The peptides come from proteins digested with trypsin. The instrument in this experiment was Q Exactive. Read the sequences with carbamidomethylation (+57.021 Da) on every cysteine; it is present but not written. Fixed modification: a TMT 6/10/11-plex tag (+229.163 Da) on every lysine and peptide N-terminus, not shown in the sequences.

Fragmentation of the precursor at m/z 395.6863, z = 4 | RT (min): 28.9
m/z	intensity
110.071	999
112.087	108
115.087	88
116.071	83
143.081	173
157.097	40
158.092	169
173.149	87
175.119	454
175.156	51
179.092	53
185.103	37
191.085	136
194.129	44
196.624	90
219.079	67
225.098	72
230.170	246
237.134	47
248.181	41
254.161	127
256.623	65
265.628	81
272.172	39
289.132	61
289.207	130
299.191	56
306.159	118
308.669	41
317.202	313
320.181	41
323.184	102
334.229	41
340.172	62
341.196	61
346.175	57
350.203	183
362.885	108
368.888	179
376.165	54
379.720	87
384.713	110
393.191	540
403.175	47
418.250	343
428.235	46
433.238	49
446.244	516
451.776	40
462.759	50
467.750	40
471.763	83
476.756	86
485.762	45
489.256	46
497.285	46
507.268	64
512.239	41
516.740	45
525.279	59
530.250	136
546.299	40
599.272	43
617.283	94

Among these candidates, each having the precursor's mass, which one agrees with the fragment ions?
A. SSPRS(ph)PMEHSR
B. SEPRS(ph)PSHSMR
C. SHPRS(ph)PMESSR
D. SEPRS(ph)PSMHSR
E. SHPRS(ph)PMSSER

Answer: B

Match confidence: good
Assigned peaks:
m/z 110.071: H immonium
m/z 393.191: y3
m/z 446.244: b2
m/z 175.119: y1
m/z 418.250: a2
m/z 317.202: b1
m/z 230.170: tag ion
m/z 350.203: b4++
m/z 158.092: y1-NH3
m/z 191.085: internal SM-CO
m/z 530.250: y4
m/z 289.207: a1
m/z 254.161: internal PR
m/z 306.159: y2
m/z 384.713: b5-H3PO4++
m/z 112.087: R-NH3 immonium
m/z 617.283: y5
m/z 476.756: b7-H3PO4++
m/z 265.628: y4++
m/z 225.098: internal SH
m/z 219.079: internal SM
m/z 256.623: y4-H2O++
m/z 341.196: b4-H2O++
m/z 289.132: y2-NH3
m/z 376.165: y3-NH3
m/z 433.238: b6-H3PO4++
m/z 428.235: b2-H2O
m/z 516.740: b7-H2O++
m/z 599.272: y5-H2O
m/z 512.239: y4-H2O